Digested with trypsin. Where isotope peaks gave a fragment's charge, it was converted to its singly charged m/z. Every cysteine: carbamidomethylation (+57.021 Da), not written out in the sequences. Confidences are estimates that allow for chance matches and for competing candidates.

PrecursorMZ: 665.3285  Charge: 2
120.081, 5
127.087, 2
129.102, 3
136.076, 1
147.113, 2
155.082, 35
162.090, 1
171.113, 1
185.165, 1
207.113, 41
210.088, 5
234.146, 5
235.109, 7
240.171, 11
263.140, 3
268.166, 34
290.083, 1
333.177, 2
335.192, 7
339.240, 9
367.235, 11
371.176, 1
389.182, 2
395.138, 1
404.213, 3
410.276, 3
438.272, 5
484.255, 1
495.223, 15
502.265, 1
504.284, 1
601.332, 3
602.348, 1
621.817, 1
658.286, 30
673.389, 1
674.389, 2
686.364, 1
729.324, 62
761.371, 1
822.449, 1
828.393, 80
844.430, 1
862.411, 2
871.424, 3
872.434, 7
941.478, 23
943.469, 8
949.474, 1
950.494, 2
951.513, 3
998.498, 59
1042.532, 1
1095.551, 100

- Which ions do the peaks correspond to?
  120.08 [imm F]; 127.09 [internal PG-CO]; 129.10 [y1-H2O]; 136.08 [imm Y]; 147.11 [y1]; 155.08 [internal PG]; 171.11 [internal GI]; 207.11 [a2]; 234.15 [y2]; 235.11 [b2]; 268.17 [internal PGI]; 335.19 [y3]; 367.24 [internal PGIV]; 389.18 [b4]; 395.14 [internal AYC]; 438.27 [internal PGIVA]; 484.26 [b5-H2O]; 495.22 [y4]; 502.27 [b5]; 601.33 [b6]; 621.82 [y11++]; 658.29 [y5]; 729.32 [y6]; 828.39 [y7]; 941.48 [y8]; 998.50 [y9]; 1095.55 [y10]

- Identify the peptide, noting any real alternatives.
  SFPGIVAYCTSK
Posterior probability: 99%
Not ruled out: -

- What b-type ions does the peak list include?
  b2, b4, b5 and b6.

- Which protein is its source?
  Uncharacterized protein LOC113500651 (LOC113500651, A0A7E5WA12, Trichoplusia ni), residues 148 to 159.

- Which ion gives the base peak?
  That's y10 at m/z 1095.551, in other words the last 10 residues (PGIVAYCTSK), charge 1+.

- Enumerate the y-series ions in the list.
  y1, y2, y3, y4, y5, y6, y7, y8, y9, y10 and y11.